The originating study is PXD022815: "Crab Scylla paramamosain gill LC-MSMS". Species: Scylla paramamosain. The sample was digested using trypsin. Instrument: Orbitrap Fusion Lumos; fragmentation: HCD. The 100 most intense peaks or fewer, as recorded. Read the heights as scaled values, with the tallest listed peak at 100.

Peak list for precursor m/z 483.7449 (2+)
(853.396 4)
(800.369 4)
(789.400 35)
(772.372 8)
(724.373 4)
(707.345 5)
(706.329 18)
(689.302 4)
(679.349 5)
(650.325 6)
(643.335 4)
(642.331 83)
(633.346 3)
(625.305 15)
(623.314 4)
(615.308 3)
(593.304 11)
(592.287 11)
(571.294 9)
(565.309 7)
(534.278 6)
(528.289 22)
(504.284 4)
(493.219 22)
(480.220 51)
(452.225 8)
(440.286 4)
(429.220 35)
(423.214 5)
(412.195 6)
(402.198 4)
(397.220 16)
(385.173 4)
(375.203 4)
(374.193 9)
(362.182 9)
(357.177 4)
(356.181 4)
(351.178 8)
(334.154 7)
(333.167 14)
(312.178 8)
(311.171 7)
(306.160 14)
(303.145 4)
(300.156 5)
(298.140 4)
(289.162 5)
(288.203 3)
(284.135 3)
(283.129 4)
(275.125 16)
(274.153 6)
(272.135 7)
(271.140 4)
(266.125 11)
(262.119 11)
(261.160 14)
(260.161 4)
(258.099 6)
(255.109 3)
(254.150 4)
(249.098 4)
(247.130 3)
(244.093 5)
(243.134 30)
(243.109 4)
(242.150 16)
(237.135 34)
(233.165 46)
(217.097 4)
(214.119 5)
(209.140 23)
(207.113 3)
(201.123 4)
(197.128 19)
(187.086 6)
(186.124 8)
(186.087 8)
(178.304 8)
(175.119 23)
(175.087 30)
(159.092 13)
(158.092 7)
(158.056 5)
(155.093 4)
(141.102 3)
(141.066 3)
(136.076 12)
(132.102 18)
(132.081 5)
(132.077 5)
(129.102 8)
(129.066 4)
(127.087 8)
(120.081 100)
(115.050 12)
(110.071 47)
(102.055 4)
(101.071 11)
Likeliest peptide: IFNVGM[+15.9949]NR (confidence 0.99)
Modified residues: oxidation on M6 | Theoretical neutral mass: 965.4753 Da | Intensity explained: 38% | Backbone bonds with an ion: 6 of 7 | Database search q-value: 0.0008 | Precursor neutral mass: 965.475 Da
Assignments: imm F 120.081, y(1)-NH3 158.092, y(1) 175.119, a(2) 233.165, b(2) 261.160, internal NVG 271.140, y(2)-NH3 272.135, y(2) 289.162, b(3) 375.203, y(4)-CH4SO 429.220, y(4) 493.219, y(5)-CH4SO 528.289, y(5) 592.287, y(6)-CH4SO 642.331, y(6)-CH4SO isotope 643.335, y(6)-NH3 689.302, y(6) 706.329, y(7)-CH4SO 789.400, y(7) 853.396